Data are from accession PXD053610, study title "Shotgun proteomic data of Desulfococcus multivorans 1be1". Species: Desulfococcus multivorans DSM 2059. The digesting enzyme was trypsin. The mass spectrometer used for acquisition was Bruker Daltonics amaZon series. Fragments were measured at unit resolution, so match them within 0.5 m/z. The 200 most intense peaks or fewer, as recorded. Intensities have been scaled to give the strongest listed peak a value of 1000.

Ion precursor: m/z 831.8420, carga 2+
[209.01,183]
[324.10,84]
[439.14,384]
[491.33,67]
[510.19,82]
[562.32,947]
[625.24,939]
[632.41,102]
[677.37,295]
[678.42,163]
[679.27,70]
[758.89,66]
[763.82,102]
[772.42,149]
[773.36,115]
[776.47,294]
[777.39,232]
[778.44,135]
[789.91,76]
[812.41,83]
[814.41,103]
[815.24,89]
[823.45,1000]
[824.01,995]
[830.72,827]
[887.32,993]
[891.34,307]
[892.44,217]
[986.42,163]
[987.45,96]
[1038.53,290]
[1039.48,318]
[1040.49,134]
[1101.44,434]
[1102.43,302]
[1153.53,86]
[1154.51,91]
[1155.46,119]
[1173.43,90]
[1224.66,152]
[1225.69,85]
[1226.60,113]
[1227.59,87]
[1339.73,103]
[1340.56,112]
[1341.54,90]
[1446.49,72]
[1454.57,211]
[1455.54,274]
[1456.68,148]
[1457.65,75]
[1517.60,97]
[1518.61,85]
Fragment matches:
887.32 b8
562.32 y5
625.24 b6
1101.44 b10
439.14 b4
891.34 y8
1102.43 b10 M+1
677.37 y6
776.47 y7
1038.53 y9
892.44 y8 M+1
1454.57 y13
209.01 b2
678.42 y6 M+1
986.42 b9
1224.66 y11
772.42 b7
1339.73 y12
763.82 y14^2+
987.45 b9 M+1
1154.51 b11-H2O
1153.53 y10
1225.69 y11 M+1
324.10 b3
510.19 b5
491.33 y4
758.89 b14^2+
ID: HADDADFDVDAC(cam)LAK
Probability correct: 0.99
Also possible: none
Elemental formula: C69H103N19O27S | Error: -17.9 ppm | Intensity explained: 56% | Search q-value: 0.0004 | Source protein: 3-hydroxyacyl-CoA dehydrogenase NAD-binding protein (dsmv_3638, S7T603) | Precursor neutral mass: 1661.669 Da | Residues the ladder does not order: C12-A14